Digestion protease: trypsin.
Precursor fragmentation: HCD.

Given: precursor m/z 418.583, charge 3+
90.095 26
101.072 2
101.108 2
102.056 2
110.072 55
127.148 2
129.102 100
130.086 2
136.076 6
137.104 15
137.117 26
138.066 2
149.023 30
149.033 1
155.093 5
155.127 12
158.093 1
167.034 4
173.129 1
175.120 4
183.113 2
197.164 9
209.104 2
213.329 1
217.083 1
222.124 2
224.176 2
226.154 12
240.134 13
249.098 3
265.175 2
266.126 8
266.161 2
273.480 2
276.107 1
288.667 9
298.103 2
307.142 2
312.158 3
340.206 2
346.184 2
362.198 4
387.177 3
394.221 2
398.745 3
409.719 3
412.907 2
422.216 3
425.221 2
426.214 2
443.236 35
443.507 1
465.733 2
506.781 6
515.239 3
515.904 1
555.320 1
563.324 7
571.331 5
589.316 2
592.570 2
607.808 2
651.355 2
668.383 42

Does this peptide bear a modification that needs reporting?
No.

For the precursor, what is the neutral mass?
The expression (m/z − 1.00728) × 3 evaluates to 1252.727 Da.

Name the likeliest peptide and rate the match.
KLSEKPKPNGR (99%)

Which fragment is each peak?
{"y6": 668.38, "y4": 443.24, "y10^2+": 563.32, "y9^2+": 506.78, "y5": 571.33, "y1": 175.12, "y7^2+": 398.75, "y4-17": 426.21, "y4^2+": 222.12, "a1": 101.11, "E immonium": 102.06, "y6-17": 651.36, "b2-18": 224.18, "precursor-17^3+": 412.91, "y3": 346.18, "y1-17": 158.09}

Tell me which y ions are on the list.
y1, y3, y4, y5, y6, y7, y9 and y10.

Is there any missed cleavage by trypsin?
Missed cleavage count: 1; located after K1.

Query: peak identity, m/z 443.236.
Identity of m/z 443.236: y4 - the last 4 residues (PNGR), charge 1+.

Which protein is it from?
Protein LYRIC (MTDH, Q86UE4), residues 121 to 131.